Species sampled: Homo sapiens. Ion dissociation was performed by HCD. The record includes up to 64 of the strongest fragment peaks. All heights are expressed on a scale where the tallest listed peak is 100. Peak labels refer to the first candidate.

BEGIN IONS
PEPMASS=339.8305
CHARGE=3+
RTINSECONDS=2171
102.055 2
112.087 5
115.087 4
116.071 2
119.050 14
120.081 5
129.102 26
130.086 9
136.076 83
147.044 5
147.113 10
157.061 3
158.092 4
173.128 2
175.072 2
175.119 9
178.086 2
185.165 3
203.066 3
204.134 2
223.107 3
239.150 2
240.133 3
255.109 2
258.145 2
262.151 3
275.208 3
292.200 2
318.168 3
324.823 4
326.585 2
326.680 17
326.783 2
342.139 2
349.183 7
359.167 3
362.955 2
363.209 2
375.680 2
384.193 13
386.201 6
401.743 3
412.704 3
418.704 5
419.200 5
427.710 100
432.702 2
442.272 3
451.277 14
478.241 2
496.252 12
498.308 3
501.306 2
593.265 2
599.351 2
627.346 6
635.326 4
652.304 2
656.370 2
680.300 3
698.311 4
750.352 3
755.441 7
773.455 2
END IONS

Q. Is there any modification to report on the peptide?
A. Nope.

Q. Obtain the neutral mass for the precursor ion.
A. Neutral mass = 3 × (m/z − 1.00728) = 1016.470 Da.

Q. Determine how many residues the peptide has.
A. Its length is 8 residues.

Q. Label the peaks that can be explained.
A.
y1 +R 175.119
y2 +S 262.151
y3 +S 349.183
y4 +F 496.252
y5++ +R 326.680
y6++ +D 384.193
y7++ +S 427.710
y1-NH3 158.092
y4-H2O 478.241
y5-NH3 635.326
y5-NH3++ 318.168
y6-NH3 750.352
y6-NH3++ 375.680
y7-H2O++ 418.704
y7-NH3++ 419.200
a2 223.107
int SS-H2O 157.061
int SS 175.072
int SD 203.066
int SDR 359.167
imm(R-NH3) 112.087
imm(F) 120.081
imm(Y) 136.076

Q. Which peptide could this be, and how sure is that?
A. YSDRFSSR, 0.99

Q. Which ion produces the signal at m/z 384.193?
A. m/z 384.193, ion y6++, the last 6 residues (DRFSSR), charge 2+.

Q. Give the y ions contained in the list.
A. y1, y2, y3, y4, y5, y6 and y7.